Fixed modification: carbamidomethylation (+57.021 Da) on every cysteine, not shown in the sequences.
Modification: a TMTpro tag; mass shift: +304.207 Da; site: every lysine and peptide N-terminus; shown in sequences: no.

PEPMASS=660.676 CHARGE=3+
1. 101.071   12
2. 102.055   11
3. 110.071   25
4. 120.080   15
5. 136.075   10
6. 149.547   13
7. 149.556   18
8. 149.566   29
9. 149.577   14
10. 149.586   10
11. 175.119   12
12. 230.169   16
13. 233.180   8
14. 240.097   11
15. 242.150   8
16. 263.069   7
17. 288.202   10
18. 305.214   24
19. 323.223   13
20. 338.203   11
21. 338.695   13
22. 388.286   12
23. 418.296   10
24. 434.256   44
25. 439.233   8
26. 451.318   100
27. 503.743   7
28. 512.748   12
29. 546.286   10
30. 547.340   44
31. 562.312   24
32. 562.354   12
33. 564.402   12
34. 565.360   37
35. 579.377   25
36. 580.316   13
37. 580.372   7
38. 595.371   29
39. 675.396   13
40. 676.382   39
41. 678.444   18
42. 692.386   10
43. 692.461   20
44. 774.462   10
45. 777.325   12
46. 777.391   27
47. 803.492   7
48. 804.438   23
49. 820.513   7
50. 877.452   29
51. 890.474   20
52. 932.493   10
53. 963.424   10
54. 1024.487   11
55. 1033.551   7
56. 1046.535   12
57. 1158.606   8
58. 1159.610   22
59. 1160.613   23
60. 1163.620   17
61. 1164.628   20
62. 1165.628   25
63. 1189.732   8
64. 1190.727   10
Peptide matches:
1. EQLSDM(ox)MM(ox)INK (about even, 55%)
2. EQLSDM(ox)M(ox)MINK (about even, 40%)
The peaks do not settle the modification site.
Organism: Mus musculus
Identified fragments (first sequence): 101.071 immonium Q, 102.055 immonium E, 305.214 intact tag, 434.256 b1, 451.318 y1, 562.312 b2, 565.360 y2, 675.396 b3, 678.444 y3, 877.452 b5, 1024.487 b6

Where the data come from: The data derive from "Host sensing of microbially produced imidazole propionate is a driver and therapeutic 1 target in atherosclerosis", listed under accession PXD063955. The biological material was derived from Mus musculus. The sample was digested using trypsin. Spectra were recorded on Orbitrap Fusion using HCD fragmentation.